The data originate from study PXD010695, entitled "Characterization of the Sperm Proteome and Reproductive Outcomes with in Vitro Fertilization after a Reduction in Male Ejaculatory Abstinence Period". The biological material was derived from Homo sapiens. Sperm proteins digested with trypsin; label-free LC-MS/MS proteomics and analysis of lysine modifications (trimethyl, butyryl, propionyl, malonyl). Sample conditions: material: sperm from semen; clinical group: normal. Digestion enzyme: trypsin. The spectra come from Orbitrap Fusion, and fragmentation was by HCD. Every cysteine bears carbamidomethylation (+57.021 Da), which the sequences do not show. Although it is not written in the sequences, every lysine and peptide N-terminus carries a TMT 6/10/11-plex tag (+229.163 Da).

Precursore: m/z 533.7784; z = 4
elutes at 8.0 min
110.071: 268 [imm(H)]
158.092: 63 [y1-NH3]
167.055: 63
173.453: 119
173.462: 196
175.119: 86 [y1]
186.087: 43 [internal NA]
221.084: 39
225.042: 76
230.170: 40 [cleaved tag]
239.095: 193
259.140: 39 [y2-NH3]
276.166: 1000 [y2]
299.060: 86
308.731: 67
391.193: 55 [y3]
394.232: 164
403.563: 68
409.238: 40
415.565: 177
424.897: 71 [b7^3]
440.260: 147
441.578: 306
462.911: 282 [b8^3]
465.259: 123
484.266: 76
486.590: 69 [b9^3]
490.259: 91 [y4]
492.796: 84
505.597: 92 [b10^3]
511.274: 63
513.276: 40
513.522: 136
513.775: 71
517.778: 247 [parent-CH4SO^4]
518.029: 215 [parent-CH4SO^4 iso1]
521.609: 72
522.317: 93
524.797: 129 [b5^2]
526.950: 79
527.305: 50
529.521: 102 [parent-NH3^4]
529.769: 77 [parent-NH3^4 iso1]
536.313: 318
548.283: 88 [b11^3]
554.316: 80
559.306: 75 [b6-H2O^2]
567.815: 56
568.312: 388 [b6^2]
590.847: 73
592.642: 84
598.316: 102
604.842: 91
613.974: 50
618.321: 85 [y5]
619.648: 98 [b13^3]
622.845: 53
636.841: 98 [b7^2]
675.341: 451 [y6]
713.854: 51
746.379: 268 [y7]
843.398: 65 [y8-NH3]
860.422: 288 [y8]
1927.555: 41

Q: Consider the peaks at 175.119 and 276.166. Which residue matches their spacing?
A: A residue mass of 101.048, that of threonine (T), matches the observed gap of 101.047.

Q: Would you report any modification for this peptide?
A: Yes. The peptide carries the following: oxidation on M1.

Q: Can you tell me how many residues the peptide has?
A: 15 amino acid residues.

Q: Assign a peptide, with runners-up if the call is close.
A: M[Oxidation]KAENSHNAGQVDTR
Probability correct: 0.99

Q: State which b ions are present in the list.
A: b5, b6, b7, b8, b9, b10, b11 and b13.

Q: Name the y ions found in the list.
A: y1, y2, y3, y4, y5, y6, y7 and y8.

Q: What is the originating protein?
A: Ankyrin repeat and KH domain-containing protein 1 (ANKHD1, Q8IWZ3), residues 193 to 207.